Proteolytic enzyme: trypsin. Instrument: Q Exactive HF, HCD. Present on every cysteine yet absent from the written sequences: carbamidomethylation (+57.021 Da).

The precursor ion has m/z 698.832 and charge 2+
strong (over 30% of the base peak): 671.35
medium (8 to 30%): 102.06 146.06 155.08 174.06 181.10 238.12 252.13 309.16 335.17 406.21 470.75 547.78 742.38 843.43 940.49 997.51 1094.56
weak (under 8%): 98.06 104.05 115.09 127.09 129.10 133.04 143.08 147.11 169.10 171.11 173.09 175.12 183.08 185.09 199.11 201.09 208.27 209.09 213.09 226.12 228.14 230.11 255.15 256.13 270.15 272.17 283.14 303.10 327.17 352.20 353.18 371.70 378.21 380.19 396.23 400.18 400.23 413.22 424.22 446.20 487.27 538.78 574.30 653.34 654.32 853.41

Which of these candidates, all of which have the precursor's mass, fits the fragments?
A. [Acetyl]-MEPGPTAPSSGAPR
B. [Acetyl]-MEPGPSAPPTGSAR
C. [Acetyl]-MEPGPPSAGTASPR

Final answer: A, [Acetyl]-MEPGPTAPSSGAPR. Count of matched b and y ions: 16 for A, 9 for B and 10 for C.

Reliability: high, 99%
Explained peaks:
102.06: imm. E
104.05: imm. M
127.09: int PG-CO
146.06: a1
155.08: int PG
169.10: int AP
171.11: int PT-CO
173.09: int TA
174.06: b1
175.12: y1
181.10: int PT-H2O
185.09: int PS
199.11: int PT
226.12: int GAP
238.12: int GPT-H2O
252.13: int PGP
255.15: y2-NH3
256.13: int GPT
270.15: int PTA
272.17: y2
303.10: b2
327.17: int GPTA
353.18: int PGPT
371.70: y8++
400.18: int PSSGA
400.23: y4
413.22: y9-H2O++
424.22: int PGPTA
470.75: y10++
487.27: y5
538.78: y12-H2O++
547.78: y12++
574.30: y6
653.34: y7-H2O
654.32: y7-NH3
671.35: y7
742.38: y8
843.43: y9
940.49: y10
997.51: y11
1094.56: y12